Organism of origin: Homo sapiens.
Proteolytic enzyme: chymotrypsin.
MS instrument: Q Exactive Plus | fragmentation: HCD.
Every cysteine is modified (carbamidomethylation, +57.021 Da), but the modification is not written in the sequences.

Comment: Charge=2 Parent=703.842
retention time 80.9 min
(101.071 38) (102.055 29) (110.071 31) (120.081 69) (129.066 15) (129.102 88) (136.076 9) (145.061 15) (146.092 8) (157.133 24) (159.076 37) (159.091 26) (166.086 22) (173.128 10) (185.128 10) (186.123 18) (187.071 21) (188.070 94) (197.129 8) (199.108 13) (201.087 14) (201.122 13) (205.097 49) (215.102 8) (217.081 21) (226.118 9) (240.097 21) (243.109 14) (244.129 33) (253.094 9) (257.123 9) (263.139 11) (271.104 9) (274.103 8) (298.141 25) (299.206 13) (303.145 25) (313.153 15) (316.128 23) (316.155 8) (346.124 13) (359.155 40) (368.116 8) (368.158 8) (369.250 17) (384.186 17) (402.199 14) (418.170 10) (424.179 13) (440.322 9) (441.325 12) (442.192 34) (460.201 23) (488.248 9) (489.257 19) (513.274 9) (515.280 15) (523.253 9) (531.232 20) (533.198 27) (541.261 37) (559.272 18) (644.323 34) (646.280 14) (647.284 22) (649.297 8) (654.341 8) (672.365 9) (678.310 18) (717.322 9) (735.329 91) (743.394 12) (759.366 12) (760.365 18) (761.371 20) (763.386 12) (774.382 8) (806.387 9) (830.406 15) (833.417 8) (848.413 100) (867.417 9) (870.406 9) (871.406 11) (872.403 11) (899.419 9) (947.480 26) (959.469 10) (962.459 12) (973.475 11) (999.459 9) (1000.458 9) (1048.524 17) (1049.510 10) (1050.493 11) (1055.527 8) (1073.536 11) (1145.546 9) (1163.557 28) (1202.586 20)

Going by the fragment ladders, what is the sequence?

For precursor m/z 703.842 and charge 2+: neutral mass 1405.669 Da.

From a start of water plus a proton (19.018), the y ions read from the C-terminal end:
y1 205.097: +186.079 = W
y(n) 678.310: +473.213 = a gap, left open
y(n) 735.329: +57.019 = G
y(n) 848.413: +113.084 = L/I
y(n) 947.480: +99.067 = V
y(n) 1048.524: +101.044 = T
y(n) 1163.557: +115.033 = D
The whole peptide (MH+) lies 243.12 above the last y ion, matching possibly D + K, or G + W, or R + S

The b-ion series, read from the N-terminus, with a start of 1.007 (one proton):
b2 145.061: +144.054 = possibly G + S
b3 244.129: +99.068 = V
b4 359.155: +115.026 = D
b5 460.201: +101.046 = T
b6 559.272: +99.071 = V
b(n) 1073.536: +514.264 = a gap, left open
b(n) 1202.586: +129.050 = E
Final b -> MH+ less water: 186.08 = W

Joining the ladders at b 1073.536 and y 678.310: 344.16 = a gap, left open

These singly charged ions give only part of the sequence: <gap 144.054>VDTVLG<gap 344.16>EW. Read L as L or I.

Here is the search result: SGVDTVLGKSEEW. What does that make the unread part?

144.054 = SG (calculated 144.053)
344.16 = KSE (calculated 344.170)
Total: 1405.673 Da calculated, 1405.669 Da from the precursor.

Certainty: confident
Annotation:
y7	848.413
y6	735.329
y1	205.097
b4	359.155
b6-H2O	541.261
b5-H2O	442.192
b3	244.129
E immonium	102.055
y10	1163.557
W immonium	159.091
y8	947.480
b5	460.201
y2-H2O	316.128
b12	1202.586
y5	678.310
b6	559.272
y9	1048.524
b2	145.061
y7-H2O	830.406
GKSE internal	402.199
SEE internal	346.124
LGK internal	299.206
b11	1073.536
y6-H2O	717.322
b3-H2O	226.118
y10-H2O	1145.546
b7-H2O	654.341
b11-H2O	1055.527